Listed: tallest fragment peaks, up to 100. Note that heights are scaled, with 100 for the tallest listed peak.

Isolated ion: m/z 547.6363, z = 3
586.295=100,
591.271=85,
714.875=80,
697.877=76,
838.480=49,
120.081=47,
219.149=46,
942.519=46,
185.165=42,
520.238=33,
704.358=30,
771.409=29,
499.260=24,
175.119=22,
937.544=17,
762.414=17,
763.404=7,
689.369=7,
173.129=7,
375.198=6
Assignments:
y1: 175.119
y3: 375.198
y5: 591.271
y6: 704.358
y13^2: 714.875
b8: 838.480
b9: 937.544
a2: 185.165
Match: LVSRPVGEVLSEAER, highly likely, 90%
Chemical formula: C70H121N21O24
Calculated mass: 1639.8893 Da
Precursor error: -1.4 ppm
Matched intensity: 43%
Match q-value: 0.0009
Measured neutral mass: 1639.887 Da
Residues whose order the peaks leave open: L1-V2, S3-E8, S11-E12, A13-E14

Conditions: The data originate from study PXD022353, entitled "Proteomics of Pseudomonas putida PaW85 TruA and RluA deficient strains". Sample origin: Pseudomonas putida KT2440. Recorded for this sample: strain: PaW85 (KT2440 isogenic); material: whole cells; genotype: wild type; medium: M9 glucose + casamino acids; time: mid-log phase. For digestion, trypsin was used. Spectra from LTQ Orbitrap XL.